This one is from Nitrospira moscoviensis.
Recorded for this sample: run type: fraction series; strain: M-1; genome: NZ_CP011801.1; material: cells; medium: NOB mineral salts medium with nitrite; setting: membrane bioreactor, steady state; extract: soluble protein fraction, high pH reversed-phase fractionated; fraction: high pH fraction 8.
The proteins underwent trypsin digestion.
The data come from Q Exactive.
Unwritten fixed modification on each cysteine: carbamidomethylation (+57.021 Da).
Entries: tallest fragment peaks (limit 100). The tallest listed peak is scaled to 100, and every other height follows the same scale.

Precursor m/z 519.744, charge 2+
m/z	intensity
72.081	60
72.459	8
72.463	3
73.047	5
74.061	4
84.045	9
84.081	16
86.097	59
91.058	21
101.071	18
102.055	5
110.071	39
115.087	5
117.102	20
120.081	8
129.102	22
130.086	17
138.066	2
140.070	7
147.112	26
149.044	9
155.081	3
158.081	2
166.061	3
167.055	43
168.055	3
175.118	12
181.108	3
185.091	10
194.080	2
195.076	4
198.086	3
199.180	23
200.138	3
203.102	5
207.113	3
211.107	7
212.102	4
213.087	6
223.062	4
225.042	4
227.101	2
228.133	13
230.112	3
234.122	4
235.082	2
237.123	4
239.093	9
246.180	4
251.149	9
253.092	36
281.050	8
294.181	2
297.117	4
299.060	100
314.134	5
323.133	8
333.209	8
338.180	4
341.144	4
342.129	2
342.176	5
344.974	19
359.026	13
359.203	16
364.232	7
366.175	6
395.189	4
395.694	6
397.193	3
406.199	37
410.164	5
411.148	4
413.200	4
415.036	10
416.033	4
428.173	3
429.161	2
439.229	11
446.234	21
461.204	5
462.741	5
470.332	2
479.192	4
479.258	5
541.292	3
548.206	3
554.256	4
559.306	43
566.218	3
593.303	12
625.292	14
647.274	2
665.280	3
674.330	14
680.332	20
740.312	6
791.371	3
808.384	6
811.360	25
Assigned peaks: y1 +R at 175.118 | y2 +Y at 338.180 | y3 +T at 439.229 | y4 +D at 554.256 | y5 +A at 625.292 | y6 +D at 740.312 | y7 +A at 811.360 | b2 +VQ at 228.133 | y8-H2O++ at 461.204 | b2-NH3 at 211.107 | a2 at 200.138 | imm. V at 72.081 | imm. T at 74.061 | imm. Q-NH3 at 84.045 | imm. Q at 101.071
Ranked matches: {"VQADADTYR": "very likely", "ETQSFSPSR": "long shot"}
The fragments do not clearly separate these candidates.
Elemental formula: C43H67N13O17; Theoretical neutral mass: 1037.4778 Da; Share of listed intensity explained: 18%; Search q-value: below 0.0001; Source protein: Isoleucine--tRNA ligase (ileS, A0A0K2G8W7); Protein positions: 859-867
Probable co-eluting peptide: ILHDPESVK (2+), giving y1 at 147.112 | y2 at 246.180 | y3 at 333.209 | b3 at 364.232 | b4 at 479.258 | y5 at 559.306 | y6 at 674.330